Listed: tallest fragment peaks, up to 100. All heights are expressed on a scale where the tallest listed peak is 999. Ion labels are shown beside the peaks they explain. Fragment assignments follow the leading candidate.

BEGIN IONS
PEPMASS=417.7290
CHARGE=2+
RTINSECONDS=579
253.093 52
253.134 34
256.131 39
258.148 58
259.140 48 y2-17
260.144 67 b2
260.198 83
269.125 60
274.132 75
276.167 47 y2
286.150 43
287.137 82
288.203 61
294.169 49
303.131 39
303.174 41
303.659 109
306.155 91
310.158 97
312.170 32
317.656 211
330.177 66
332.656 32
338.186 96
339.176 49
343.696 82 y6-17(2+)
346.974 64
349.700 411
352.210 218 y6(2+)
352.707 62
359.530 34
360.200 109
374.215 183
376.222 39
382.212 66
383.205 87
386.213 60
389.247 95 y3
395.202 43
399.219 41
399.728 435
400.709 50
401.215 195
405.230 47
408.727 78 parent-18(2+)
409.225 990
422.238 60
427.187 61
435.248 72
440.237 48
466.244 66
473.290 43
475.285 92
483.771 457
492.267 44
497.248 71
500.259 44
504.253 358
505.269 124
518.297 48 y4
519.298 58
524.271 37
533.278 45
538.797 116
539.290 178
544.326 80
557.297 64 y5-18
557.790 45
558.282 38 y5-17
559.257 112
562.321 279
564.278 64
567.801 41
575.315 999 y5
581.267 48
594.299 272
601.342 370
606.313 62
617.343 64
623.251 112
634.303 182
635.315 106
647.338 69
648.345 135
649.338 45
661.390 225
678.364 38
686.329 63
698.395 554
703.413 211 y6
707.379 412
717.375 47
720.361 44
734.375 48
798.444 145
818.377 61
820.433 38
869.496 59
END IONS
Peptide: MKGELTR
Confidence: 98%
Modifications: none
Monoisotopic mass: 833.4429 Da
Error: +0.6 ppm
Matched intensity: 16%
Stretches of unproven order: T6-R7
Probably co-isolated: TGQPAHVSSGALK, 3+, precursor 418.23. Ions: y2 260.198, b3 287.137, y5 475.285, y6 562.321, y7 661.390, y8 798.444

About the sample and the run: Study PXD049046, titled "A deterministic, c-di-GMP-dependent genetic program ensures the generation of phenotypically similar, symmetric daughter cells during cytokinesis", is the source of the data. Species: Myxococcus xanthus. The sample: material: cells; treatment: biotin 100 µM and cephalexin 35 µg/ml; time: 4 h; medium: 1% CTT liquid medium; extract: streptavidin enrichment of biotinylated proteins, on-bead tryptic digest. Proteins were cut into peptides with trypsin. Fragmentation by HCD; spectra measured on Orbitrap Exploris 480.